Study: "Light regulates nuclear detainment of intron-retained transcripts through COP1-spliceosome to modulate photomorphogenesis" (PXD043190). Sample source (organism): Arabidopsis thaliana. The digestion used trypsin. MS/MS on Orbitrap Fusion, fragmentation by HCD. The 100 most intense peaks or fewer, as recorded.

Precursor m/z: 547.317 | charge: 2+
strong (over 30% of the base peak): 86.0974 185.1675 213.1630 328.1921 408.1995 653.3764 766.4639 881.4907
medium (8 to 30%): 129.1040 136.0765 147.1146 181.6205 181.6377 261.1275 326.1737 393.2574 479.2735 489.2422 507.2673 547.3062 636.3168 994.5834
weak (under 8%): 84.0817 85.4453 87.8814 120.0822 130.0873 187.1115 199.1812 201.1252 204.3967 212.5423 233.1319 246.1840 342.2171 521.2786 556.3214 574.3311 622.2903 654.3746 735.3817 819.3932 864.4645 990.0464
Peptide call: VLDLPYFVK
Confidence in the match: secure, 99%
Mods: none | Elemental formula: C55H84N10O13 | Theoretical neutral mass: 1092.6219 Da | Residues whose order the peaks leave open: none
Explained peaks:
147.1146,y1 +K
246.1840,y2 +V
393.2574,y3 +F
556.3214,y4 +Y
653.3764,y5 +P
766.4639,y6 +L
881.4907,y7 +D
994.5834,y8 +L
213.1630,b2 +VL
328.1921,b3 +D
129.1040,y1-H2O
130.0873,y1-NH3
864.4645,y7-NH3
185.1675,a2
233.1319,internal PY-CO
261.1275,internal PY
326.1737,internal DLP
408.1995,internal PYF
489.2422,internal DLPY
507.2673,internal PYFV
84.0817,immonium K-NH3
86.0974,immonium L/I
120.0822,immonium F
136.0765,immonium Y
654.3746,y5 isotope